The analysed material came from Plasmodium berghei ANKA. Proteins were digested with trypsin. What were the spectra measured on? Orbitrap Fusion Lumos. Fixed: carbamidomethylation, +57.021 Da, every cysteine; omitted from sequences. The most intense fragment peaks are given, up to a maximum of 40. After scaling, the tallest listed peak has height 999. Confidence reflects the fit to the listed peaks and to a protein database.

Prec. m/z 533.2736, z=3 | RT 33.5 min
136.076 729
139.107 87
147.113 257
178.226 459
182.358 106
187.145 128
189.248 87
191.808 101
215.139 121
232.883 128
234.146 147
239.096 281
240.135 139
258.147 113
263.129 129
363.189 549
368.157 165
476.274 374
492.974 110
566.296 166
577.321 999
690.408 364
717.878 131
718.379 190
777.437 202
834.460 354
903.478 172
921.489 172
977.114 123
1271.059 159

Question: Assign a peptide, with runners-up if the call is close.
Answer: YKEQQSGSLTLSEK
Reliability: 0.99
Close rivals: none in contention

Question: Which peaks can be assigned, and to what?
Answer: 147.113 y1, 363.189 y3, 476.274 y4, 577.321 y5, 690.408 y6, 777.437 y7, 834.460 y8, 921.489 y9, 717.878 y13++, 258.147 y2-H2O, 903.478 y9-H2O, 187.145 int(LT-CO), 215.139 int(LT), 136.076 imm Y, 718.379 y13++ M+1

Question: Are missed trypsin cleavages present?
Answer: 1, after K2.

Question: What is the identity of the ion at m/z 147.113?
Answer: For m/z 147.113, the assignment is y1: the last residue (K), charge 1+.